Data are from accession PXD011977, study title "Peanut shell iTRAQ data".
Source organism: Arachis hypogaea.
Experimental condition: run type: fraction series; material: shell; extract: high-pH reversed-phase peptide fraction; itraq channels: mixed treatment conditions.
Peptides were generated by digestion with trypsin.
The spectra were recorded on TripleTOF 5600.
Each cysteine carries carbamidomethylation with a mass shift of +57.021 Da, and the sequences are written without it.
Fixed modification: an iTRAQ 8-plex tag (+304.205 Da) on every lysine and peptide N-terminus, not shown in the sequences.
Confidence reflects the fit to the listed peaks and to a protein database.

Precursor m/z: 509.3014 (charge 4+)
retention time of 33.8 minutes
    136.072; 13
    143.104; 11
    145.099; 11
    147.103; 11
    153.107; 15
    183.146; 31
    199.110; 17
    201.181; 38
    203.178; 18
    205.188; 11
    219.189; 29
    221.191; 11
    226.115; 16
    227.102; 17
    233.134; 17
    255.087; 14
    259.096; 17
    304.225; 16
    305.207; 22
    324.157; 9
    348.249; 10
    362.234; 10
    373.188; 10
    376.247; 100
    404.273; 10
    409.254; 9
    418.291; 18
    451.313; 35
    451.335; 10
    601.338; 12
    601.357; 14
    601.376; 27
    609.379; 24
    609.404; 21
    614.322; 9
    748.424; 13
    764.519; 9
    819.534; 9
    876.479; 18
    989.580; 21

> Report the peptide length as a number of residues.
Number of residues: 13.

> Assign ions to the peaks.
mz,ion
451.313,y(1)+
609.379,y(3)+
376.247,b(1)+
601.357,b(3)+
748.424,b(4)+
876.479,b(5)+
989.580,b(6)+
348.249,a(1)+
614.322,int. PQFQL

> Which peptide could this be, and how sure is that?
{"APQFQLPEPLTGK": 0.99}

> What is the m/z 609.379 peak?
m/z 609.379 is y(3)+: the last 3 residues (TGK), charge 1+.

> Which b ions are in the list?
b1, b3, b4, b5 and b6.